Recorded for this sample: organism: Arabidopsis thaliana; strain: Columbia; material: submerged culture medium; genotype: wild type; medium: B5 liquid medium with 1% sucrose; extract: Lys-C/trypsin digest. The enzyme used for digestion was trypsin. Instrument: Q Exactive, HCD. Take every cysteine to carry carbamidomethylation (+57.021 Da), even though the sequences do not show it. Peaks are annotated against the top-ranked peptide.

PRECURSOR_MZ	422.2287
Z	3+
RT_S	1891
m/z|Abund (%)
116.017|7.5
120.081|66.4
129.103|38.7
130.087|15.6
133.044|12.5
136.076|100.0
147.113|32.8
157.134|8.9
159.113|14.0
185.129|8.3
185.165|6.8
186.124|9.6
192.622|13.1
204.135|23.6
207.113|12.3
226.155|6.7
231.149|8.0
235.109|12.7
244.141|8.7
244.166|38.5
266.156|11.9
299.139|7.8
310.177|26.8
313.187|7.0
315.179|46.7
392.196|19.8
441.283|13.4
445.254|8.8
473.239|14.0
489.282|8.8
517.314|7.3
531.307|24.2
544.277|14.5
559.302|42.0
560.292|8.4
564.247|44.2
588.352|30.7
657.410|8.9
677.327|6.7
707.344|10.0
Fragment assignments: 147.113: y1 +K, 204.135: y2 +G, 392.196: y4 +GM, 564.247: y6 +GD, 677.327: y7 +I, 441.283: b4, 588.352: b5 +F, 129.103: y1-H2O, 130.087: y1-NH3, 186.124: y2-H2O, 313.187: internal NVV, 120.081: Imm-F
Possible sequences:
  KNVVFIGDGMGK (prob. 95%)
Calculated monoisotopic mass: 1263.6645 Da | Backbone bonds with an ion: 6 of 11 | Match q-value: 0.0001 | Observed mass: 1263.664 Da